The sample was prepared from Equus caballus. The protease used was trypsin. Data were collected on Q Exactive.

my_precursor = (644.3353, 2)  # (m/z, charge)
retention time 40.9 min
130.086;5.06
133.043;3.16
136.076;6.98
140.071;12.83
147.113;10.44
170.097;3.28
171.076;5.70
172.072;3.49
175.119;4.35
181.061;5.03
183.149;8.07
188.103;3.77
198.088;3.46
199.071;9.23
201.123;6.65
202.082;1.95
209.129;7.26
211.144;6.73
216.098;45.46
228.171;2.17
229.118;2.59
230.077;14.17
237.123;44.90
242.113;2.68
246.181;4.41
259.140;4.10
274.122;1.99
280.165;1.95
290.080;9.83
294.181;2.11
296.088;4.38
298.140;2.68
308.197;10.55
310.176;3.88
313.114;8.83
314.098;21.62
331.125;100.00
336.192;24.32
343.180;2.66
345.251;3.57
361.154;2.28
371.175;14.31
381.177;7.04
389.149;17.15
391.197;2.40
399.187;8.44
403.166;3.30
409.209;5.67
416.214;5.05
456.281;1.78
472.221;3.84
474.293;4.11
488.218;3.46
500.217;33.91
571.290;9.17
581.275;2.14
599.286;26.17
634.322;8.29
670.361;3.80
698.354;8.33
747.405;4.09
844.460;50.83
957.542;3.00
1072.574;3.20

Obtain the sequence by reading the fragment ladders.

Precursor: m/z 644.3353; charge: 2+; neutral mass: 1286.656 Da.

With water plus a proton (19.018) as the starting point, the y ladder from the C-terminus reads:
y1 147.113: +128.095 = K
y2 246.181: +99.068 = V
y3 345.251: +99.070 = V
y4 474.293: +129.042 = E
y5 634.322: +160.029 = C(+57.02)
y6 747.405: +113.083 = L/I
y7 844.460: +97.055 = P
y8 957.542: +113.082 = L/I
y9 1072.574: +115.032 = D
Going from the last y ion to the whole peptide (MH+): 215.09 = a gap that may be N + T, or Q + S (this step gives no order)

Here is the b series, read from the N-terminus and starting from a proton (1.007):
b2 216.098: +215.091 = a gap that may be N + T, or Q + S (this step gives no order)
b3 331.125: +115.027 = D

These steps get as far as <gap 215.091>DLPLC(+57.02)EVVK, leaving the gaps open. I and L are not distinguished.

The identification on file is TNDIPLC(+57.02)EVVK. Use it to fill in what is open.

215.091: TN, 215.091 by calculation
Total: 1286.654 Da calculated, 1286.656 Da from the precursor.

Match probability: 99%
Peaks accounted for: 130.086: y1-NH3; 133.043: immonium C(cam); 147.113: y1; 183.149: IP-CO internal; 188.103: a2; 198.088: b2-H2O; 199.071: b2-NH3; 201.123: DI-CO internal; 202.082: ND-CO internal; 211.144: IP internal; 216.098: b2; 228.171: y2-H2O; 229.118: DI internal; 230.077: ND internal; 246.181: y2; 274.122: LC(+57.02) internal; 290.080: C(+57.02)E internal; 313.114: b3-H2O; 314.098: b3-NH3; 331.125: b3; 345.251: y3; 371.175: PLC(+57.02) internal; 389.149: C(+57.02)EV internal; 403.166: LC(+57.02)E internal; 456.281: y4-H2O; 474.293: y4; 488.218: C(+57.02)EVV internal; 500.217: PLC(+57.02)E internal; 599.286: PLC(+57.02)EV internal; 634.322: y5; 698.354: PLC(+57.02)EVV internal; 747.405: y6; 844.460: y7; 957.542: y8; 1072.574: y9